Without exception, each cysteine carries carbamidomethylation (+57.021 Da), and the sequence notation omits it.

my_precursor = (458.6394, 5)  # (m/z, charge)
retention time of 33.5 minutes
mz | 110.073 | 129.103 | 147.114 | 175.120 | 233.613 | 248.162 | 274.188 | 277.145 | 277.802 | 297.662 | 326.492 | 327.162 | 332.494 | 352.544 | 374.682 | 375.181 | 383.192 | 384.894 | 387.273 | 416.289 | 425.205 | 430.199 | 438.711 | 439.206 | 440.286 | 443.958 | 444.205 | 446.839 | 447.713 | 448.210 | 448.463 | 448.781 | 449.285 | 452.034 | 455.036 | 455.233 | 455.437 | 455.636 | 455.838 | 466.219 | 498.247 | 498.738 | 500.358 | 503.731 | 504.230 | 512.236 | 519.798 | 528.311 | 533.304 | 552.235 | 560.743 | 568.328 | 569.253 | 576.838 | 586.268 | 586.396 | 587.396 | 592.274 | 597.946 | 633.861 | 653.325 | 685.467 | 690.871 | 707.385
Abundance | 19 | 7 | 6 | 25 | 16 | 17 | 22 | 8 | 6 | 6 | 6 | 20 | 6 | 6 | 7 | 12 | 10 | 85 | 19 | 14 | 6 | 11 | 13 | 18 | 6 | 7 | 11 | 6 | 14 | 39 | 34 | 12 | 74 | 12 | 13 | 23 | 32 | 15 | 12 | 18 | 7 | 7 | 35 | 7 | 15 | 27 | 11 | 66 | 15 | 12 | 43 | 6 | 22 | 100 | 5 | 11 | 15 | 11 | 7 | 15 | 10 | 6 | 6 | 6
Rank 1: HRGDKGNEENPHRFDLLVR 99%
Monoisotopic mass: 2288.1523 Da
Cleavages seen: 11 of 18
Protein's organism: Homo sapiens
Neutral mass: 2288.161 Da
Order taken from the database: H1-D4, G6-N7, H12-D15
Fragment annotation: 175.120 y1 +R, 274.188 y2 +V, 387.273 y3 +L, 500.358 y4 +L, 528.311 y8 2+, 352.544 y8 3+, 576.838 y9 2+ +P, 384.894 y9 3+, 633.861 y10 2+ +N, 466.219 b4, 233.613 b4 2+, 297.662 b5 2+ +K, 383.192 b7 2+ +GN, 447.713 b8 2+ +E, 512.236 b9 2+ +E, 569.253 b10 2+ +N, 519.798 y8-NH3 2+, 568.328 y9-NH3 2+, 277.145 b2-NH3, 448.210 b4-H2O, 374.682 b7-NH3 2+, 438.711 b8-H2O 2+, 439.206 b8-NH3 2+, 560.743 b10-NH3 2+, 455.036 precursor-H2O 5+, 455.233 precursor-NH3 5+, 110.073 H immonium, 455.437 precursor-NH3 5+ M+1, 455.636 precursor-NH3 5+ M+2, 455.838 precursor-NH3 5+ M+3

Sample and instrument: This sample is of Homo sapiens origin. Proteins were digested with trypsin. Fragmentation type: HCD.